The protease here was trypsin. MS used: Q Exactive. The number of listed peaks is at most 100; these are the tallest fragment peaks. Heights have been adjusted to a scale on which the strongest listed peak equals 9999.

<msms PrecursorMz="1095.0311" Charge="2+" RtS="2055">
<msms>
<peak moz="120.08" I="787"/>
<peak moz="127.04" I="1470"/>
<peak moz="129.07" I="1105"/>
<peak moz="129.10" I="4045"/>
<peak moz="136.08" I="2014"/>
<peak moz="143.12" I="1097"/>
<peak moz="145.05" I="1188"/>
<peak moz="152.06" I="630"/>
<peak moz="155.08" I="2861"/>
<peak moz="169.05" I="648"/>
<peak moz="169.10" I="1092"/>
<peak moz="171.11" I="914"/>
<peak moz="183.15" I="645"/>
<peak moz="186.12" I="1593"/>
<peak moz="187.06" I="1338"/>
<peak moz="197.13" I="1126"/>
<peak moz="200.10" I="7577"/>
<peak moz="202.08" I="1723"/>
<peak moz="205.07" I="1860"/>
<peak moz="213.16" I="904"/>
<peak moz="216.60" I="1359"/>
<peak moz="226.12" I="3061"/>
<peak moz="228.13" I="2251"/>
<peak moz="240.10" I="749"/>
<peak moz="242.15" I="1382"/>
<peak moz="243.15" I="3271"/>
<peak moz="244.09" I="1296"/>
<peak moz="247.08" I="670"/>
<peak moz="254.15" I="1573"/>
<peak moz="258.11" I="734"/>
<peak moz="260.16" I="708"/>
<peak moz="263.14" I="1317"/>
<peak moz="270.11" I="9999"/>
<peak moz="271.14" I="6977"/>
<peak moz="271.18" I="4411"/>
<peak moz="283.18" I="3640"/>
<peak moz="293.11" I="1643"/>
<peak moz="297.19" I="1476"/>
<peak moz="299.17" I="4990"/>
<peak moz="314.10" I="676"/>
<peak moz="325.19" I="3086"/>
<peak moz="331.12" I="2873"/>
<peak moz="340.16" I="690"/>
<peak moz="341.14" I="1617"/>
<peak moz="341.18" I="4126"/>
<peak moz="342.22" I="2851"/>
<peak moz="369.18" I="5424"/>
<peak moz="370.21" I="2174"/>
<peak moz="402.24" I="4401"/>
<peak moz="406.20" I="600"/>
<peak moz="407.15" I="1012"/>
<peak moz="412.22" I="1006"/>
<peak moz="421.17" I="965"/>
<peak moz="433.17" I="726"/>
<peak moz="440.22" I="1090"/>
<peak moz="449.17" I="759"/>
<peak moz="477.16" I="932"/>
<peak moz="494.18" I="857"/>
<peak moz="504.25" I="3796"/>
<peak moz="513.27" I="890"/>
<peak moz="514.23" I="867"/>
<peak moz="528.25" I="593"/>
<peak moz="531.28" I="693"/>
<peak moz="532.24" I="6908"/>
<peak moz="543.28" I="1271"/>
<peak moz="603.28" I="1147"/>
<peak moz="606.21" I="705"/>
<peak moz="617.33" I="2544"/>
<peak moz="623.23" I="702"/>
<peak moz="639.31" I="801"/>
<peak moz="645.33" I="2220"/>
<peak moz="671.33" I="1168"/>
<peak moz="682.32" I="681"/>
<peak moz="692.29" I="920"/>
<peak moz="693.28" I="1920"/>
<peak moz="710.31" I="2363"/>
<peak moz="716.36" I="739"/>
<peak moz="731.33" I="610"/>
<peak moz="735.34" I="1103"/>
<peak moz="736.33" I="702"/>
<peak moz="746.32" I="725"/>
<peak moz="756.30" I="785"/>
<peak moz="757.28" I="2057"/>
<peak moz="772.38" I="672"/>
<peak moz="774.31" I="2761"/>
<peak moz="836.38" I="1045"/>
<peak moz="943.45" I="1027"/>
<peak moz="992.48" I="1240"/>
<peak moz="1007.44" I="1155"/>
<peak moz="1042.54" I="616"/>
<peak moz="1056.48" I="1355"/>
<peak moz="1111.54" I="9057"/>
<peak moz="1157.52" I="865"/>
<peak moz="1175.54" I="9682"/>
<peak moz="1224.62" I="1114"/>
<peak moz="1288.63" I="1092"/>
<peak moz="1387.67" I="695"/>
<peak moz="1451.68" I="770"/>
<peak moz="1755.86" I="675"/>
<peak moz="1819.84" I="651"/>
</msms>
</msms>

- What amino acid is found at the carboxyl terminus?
  Threonine, symbol T.

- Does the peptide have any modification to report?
  Yes; oxidation on M18.

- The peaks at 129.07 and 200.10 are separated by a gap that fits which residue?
  Here the gap is 71.03, a match for alanine (A) with its residue mass of 71.04.

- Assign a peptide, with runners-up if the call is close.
  AGAVAPGDVYIPAGNTGM[Oxidation]EPGKT, 99%

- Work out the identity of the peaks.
  270.11  int PGD
1175.54  y12
1111.54  y12-CH4SO
200.10  b3
532.24  int PGDVY
369.18  int PGDV
299.17  b4
271.18  a4
402.24  y4
283.18  int PGK
325.19  int VAPG
226.12  int APG
228.13  int GAV
645.33  int PGDVYI
370.21  b5
136.08  Imm-Y
341.14  int APGD
242.15  int AVA
671.33  y7-CH4SO
1007.44  y10
1224.62  y13-CH4SO
129.07  b2
735.34  y7
1288.63  y13
836.38  y8
943.45  y10-CH4SO
412.22  int EPGK
513.27  y5-H2O
1157.52  y12-H2O
639.31  b8
1451.68  y14
531.28  y5
340.16  int PAGN
1755.86  y18-CH4SO
772.38  y8-CH4SO
1819.84  y18

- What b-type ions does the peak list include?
  b2, b3, b4, b5 and b8.

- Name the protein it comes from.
  60S acidic ribosomal protein P0 (AA0117_g6900, A0A4Q4NG78, Alternaria alternata), residues 111 to 133 (shared; other genes: 2).